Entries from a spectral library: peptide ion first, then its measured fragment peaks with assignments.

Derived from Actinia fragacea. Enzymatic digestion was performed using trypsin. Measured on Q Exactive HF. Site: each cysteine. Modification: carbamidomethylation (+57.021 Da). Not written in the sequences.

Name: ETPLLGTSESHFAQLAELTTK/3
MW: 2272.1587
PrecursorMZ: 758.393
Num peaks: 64
102.055 14 a1
110.071 14 imm. H
120.081 13 imm. F
129.102 16 y1-H2O
130.086 10 y1-NH3
140.070 21
147.112 20 y1
158.081 13
183.149 97 internal PL-CO
185.091 29
201.123 54
203.102 30 a2
211.143 86 internal PL
213.086 20 b2-H2O
229.117 34
231.097 17 b2
247.074 10
248.160 24 y2
292.128 18
310.138 45 b3-H2O
318.112 8
324.227 18 internal PLL
344.144 40
349.207 24 y3
374.238 13
395.227 20
423.222 25 b4-H2O
433.136 9
461.733 9
462.290 20 y4
511.297 19
591.333 11 y5
624.381 14
629.839 9 y11++
634.814 8
662.369 19 y6
673.355 13 y12++
681.693 20 y19+++
682.028 29 y19+++ iso1
746.305 9
750.385 8
775.452 15 y7
781.394 14 y14++
810.479 13
831.916 16 y15++
851.422 17 y16-H2O++
860.428 100 y16++
881.518 13
899.958 10
903.510 14 y8
907.965 19 y17-H2O++
916.969 100 y17++
973.511 24 y18++
974.545 42 y9
1010.559 9
1022.038 33 y19++
1121.618 31 y10
1124.603 20
1237.687 9
1238.694 9
1345.708 9 y12
1371.658 9
1398.719 11
1499.770 10
Est. probability: 99%

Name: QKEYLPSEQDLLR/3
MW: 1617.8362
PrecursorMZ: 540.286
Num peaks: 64
101.071 48 a1
102.055 40 imm. E
104.053 17
110.071 37
120.081 85 b2-H2O++
129.102 89
130.086 25
131.129 21
133.043 19
136.075 77 imm. Y
147.112 51
157.133 43
159.112 22
167.081 17
169.133 17
175.118 94 y1
185.092 36 b3-NH3++
185.128 20
186.123 35
187.143 21
197.128 28
201.122 17
215.138 31
217.135 19
234.123 19
234.144 33
240.133 33 b2-NH3
260.196 22
285.134 22
288.202 24 y2
293.112 19 internal EY
308.675 23
401.286 47 y3
407.227 24
418.752 17
456.291 31
476.260 20
479.252 55 y8++
494.234 100
516.313 67 y4
529.334 22
532.237 19 b4-NH3
575.320 18
593.300 34
617.328 22 y10++
627.347 19 y5-NH3
644.378 63
645.318 31 b5-NH3
646.384 17
647.386 20
655.280 17
680.334 69
738.315 31
751.371 41
756.328 37
773.412 57 y6
817.498 28
819.407 17
842.430 20 y7-H2O
846.443 18
860.444 97 y7
870.427 20
939.487 18 y8-H2O
957.495 65 y8
Est. probability: 99%

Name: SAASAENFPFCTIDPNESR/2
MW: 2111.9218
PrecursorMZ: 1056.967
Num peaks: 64
120.081 2 imm. F
129.102 4
131.081 3 a2
140.047 6
147.112 3
159.076 10 b2
175.119 3 y1
201.086 3 internal AE
212.103 4 b3-H2O
214.118 2
230.113 8 b3
262.150 10 y2
299.134 7 b4-H2O
307.103 2
315.128 6 internal AEN
317.144 6 b4
325.114 3
340.131 2
352.160 3
370.171 5 b5-H2O
388.182 4 b5
391.191 4 y3
405.156 3 internal PFC
412.142 2
428.176 4 internal PNES
473.199 2
499.213 6 b6-H2O
517.225 5 b6
525.191 3
531.219 3
549.228 6
585.263 2 y5-NH3
596.229 5
602.287 100 y5
603.242 2
613.256 3 b7-H2O
614.239 4 b7-NH3
620.265 3
631.265 5 b7
668.300 6 y11++
717.312 17 y6
734.313 9 internal PFCTID
741.833 6 y12++
743.294 3
760.322 5 b8-H2O
761.310 3 b8-NH3
778.332 17 b8
830.399 3 y7
881.385 2
924.484 3
931.441 11 y8
1074.455 3 y9-NH3
1091.471 11 y9
1100.529 6
1101.518 2
1238.537 5 y10
1318.574 5 y11-NH3
1335.598 96 y11
1367.658 5
1385.697 5
1482.658 13 y12
1596.707 10 y13
1695.660 2
1725.738 8 y14
Est. probability: 99%

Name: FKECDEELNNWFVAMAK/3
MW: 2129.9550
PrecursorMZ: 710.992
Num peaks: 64
102.055 15 imm. E
104.053 10 imm. M
120.081 96 imm. F
129.102 85 y1-H2O
130.065 20
130.086 11 y1-NH3
136.075 30
143.118 9
147.112 50 y1
157.133 13
159.091 82 imm. W
185.128 8
185.164 8
187.071 9
201.123 15 y2-NH3
213.086 8
218.149 35 y2
228.134 12 internal LN
229.093 10 internal NN
231.097 13 internal EE-CO
233.164 9
241.080 10 internal EE-H2O
242.150 12
243.133 9 internal EL
245.076 9 internal DE
259.092 44 internal EE
276.170 16 b2
318.181 20 internal FVA
349.189 27 y3
372.175 12 internal EEL
385.150 9
405.107 10 internal ECD
405.212 9 b3
420.226 50 y4
422.750 10
456.186 9
519.294 42 y5
534.150 8 internal ECDE
605.321 11
666.362 100 y6
680.268 16 b5
702.882 12
704.389 14
809.309 12 b6
819.470 16
837.515 11
844.493 11
852.439 32 y7
861.391 11
881.455 14
901.513 24
910.477 12
938.350 40 b7
966.481 19 y8
974.506 12
991.493 13
1048.575 12
1049.584 13
1063.500 15 y9-NH3
1080.521 20 y9
1109.566 14
1165.482 9 b9
1237.625 16
1279.517 12 b10
Est. probability: 99%

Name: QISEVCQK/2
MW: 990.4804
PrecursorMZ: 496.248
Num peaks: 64
101.071 16 a1
102.055 26 imm. E
110.071 18
120.081 14
129.065 15
129.102 100 y1-H2O
130.086 23 y1-NH3
133.043 20 imm. C(cam)
136.075 22
141.066 7
147.112 36 y1
158.092 11
173.128 8
175.119 23
179.048 9
186.123 7
189.086 13
196.144 27
197.128 44
199.070 11
201.123 9
204.134 13
211.593 19
214.154 42 a2
215.139 16
216.133 6
217.081 22
218.150 6
224.139 10 b2-H2O
225.123 7 b2-NH3
229.621 9
232.111 25
234.145 11
239.149 7
240.134 11
243.133 7
244.092 6
257.160 9 y2-H2O
258.091 6
258.144 17 y2-NH3
260.105 12
272.171 15
289.096 10
312.154 6 b3-NH3
365.192 7
371.228 7
415.527 7
435.200 36 y3
440.212 7 b4-H2O
444.280 11
458.234 23
487.239 29 p-H2O++
534.269 26 y4
547.289 8
621.269 7
622.784 8
661.328 8
663.313 8 y5
678.316 10
732.362 38
749.379 7
750.341 58 y6
806.372 12
858.433 7
Est. probability: 99%